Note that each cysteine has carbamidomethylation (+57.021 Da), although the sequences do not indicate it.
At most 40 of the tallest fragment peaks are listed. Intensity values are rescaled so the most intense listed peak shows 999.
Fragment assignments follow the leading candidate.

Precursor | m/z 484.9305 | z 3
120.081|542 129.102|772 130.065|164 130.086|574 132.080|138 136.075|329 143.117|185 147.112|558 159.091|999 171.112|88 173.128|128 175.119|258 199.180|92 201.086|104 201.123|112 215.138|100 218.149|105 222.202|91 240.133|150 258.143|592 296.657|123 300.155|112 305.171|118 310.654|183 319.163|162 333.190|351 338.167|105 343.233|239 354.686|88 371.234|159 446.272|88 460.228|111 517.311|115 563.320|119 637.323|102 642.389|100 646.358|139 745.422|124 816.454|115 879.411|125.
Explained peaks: 147.11: y1, 333.19: y2, 446.27: y3, 517.31: y4, 646.36: y5, 745.42: y6, 816.45: y7, 371.23: b3, 637.32: b5, 319.16: b5^2+, 354.69: b6^2+, 129.10: y1-18, 130.09: y1-17, 310.65: b5-17^2+, 460.23: b8-17^2+, 343.23: a3, 143.12: AV-28 internal, 171.11: AV internal, 201.09: EA internal, 300.16: AVE internal, 159.09: imm. W
First choice: KLEEHAVEALWK - confident, 98%
Modifications: none | Calculated mass: 1451.7773 Da | Explained intensity: 61% | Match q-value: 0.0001 | Precursor neutral mass: 1451.770 Da | Order not shown by the fragments: K1-E3, E4-H5

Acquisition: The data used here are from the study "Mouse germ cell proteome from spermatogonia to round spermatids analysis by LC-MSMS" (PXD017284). The biological material was derived from Mus musculus. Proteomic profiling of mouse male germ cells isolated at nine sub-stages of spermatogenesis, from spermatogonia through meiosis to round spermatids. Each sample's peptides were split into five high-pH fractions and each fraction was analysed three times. The sample: material: male germ cells; fraction: fraction 2. Proteolytic enzyme: trypsin. Instrument: Q Exactive HF (fragmentation by HCD).